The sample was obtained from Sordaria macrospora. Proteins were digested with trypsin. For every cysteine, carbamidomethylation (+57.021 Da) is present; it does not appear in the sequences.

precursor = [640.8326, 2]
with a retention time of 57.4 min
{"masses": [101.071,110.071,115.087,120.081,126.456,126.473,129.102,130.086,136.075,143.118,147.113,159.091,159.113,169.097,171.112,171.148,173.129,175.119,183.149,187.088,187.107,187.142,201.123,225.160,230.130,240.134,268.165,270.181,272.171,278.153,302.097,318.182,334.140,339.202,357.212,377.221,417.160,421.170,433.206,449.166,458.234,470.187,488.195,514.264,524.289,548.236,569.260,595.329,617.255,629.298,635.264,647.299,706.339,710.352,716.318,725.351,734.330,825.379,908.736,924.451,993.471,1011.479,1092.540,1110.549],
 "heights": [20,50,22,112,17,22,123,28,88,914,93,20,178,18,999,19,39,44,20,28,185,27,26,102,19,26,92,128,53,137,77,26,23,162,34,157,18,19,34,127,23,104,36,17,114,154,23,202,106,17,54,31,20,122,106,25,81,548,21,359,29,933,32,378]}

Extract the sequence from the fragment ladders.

Taking the precursor at m/z 640.8326 with its charge of 2+, we get a neutral mass of 1279.651 Da.

Reading the y ions from the C-terminus, with water plus a proton (19.018) as the start:
y1 147.113: +128.095 = K
y2 278.153: +131.040 = M
y3 377.221: +99.068 = V
y4 524.289: +147.068 = F
y5 595.329: +71.040 = A
y6 710.352: +115.023 = D
y7 825.379: +115.027 = perhaps D
y8 924.451: +99.072 = V
y9 1011.479: +87.028 = S
y10 1110.549: +99.070 = V
From the last y ion up to MH+: 170.11 = tentatively A + V, or G + L/I, order unknown

b-ion series, N-terminus onward, starting at 1.007 (a proton):
b2 171.112: +170.105 = tentatively A + V, or G + L/I, order unknown
b3 270.181: +99.069 = V
b4 357.212: +87.031 = S

Combined: {170.105}VSV{115.027}DAFVMK. These steps give only the mass of each gap.

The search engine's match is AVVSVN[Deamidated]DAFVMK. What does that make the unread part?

170.105 = AV (calculated 170.106)
115.027 = N[Deamidated] (calculated 115.027)
Total: 1279.648 Da calculated, 1279.651 Da from the precursor.

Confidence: 0.99
Matched peaks:
* 171.112 = b_2
* 1011.479 = y_9
* 143.118 = a_2
* 825.379 = y_7
* 1110.549 = y_10
* 924.451 = y_8
* 595.329 = y_5
* 187.107 = int VS
* 159.113 = int VS-CO
* 339.202 = b_4-H2O
* 377.221 = y_3
* 278.153 = y_2
* 270.181 = b_3
* 449.166 = int N[Deamidated]DAF
* 129.102 = y_1-H2O
* 710.352 = y_6
* 524.289 = y_4
* 120.081 = immonium F
* 147.113 = y_1
* 302.097 = int N[Deamidated]DA
* 357.212 = b_4
* 433.206 = int DAFV
* 1092.540 = y_10-H2O
* 993.471 = y_9-H2O
* 130.086 = y_1-NH3
* 318.182 = int AFV
* 334.140 = int DAF
* 417.160 = int SVN[Deamidated]D
* 169.097 = int VS-H2O